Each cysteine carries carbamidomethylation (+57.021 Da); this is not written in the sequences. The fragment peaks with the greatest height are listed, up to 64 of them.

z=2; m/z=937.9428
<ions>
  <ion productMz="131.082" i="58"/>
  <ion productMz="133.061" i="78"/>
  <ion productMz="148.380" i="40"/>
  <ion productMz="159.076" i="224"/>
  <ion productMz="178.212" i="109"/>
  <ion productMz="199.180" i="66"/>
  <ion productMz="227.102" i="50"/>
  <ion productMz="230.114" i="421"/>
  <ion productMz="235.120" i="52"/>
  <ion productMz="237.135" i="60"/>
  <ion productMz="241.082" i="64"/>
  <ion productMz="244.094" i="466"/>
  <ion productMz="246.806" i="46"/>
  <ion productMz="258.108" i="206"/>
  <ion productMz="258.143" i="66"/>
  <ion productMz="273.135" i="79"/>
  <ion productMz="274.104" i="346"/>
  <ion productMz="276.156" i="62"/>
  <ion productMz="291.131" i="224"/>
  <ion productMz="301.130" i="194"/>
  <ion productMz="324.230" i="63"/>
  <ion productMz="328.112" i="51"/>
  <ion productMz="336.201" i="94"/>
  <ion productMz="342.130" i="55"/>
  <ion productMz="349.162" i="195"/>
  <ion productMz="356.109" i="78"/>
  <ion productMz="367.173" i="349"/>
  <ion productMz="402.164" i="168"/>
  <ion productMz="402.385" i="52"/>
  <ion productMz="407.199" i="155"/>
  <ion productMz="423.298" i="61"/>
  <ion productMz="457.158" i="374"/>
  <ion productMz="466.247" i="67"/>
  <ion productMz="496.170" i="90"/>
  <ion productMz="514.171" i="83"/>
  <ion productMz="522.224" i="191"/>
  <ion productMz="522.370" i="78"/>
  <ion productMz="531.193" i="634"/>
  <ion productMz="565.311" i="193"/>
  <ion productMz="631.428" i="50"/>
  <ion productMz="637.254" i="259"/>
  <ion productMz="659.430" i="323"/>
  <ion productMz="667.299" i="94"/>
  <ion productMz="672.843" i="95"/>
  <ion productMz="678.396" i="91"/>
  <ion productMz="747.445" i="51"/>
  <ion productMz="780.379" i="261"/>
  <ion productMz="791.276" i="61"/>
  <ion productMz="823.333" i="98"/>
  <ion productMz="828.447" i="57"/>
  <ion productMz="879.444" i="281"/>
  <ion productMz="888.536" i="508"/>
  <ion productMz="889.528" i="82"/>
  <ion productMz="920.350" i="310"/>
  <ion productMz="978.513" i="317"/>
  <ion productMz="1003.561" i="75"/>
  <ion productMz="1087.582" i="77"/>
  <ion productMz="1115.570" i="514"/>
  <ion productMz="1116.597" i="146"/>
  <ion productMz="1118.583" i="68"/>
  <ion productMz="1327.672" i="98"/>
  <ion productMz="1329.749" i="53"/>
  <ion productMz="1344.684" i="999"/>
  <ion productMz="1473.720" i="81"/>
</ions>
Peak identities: a2 (131.082) | y1 (133.061) | b2 (159.076) | y2 (230.114) | b3 (274.104) | internal-PLL (324.230) | internal-DDP (328.112) | internal-PED (342.130) | y3-H2O (349.162) | y3 (367.173) | b4 (402.164) | internal-PLLV (423.298) | internal-PEDD (457.158) | y4 (466.247) | internal-PLLVV (522.370) | y5 (565.311) | internal-PLLVVH (659.430) | internal-PEDDPL (667.299) | y12++ (672.843) | y6 (678.396) | y8 (888.536) | y9 (1003.561) | y10 (1118.583) | y12-NH3 (1327.672) | y12 (1344.684) | y13 (1473.720)
Sequence: SADQEPEDDPLLVVHPN
How sure: 0.99
Formula: C80H123N21O31 | Calculated monoisotopic mass: 1873.8694 Da | Precursor error: +0.9 ppm | Intensity explained: 47% | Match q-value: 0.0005 | Organism: Trichoplusia ni | Cleavage: one end was not made by the enzyme

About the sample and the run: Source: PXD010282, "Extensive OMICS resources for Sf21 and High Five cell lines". Species in the dataset: Spodoptera frugiperda and Trichoplusia ni. The digest was prepared with trypsin. Fragments with a clear isotope pattern were recalculated as singly charged ions.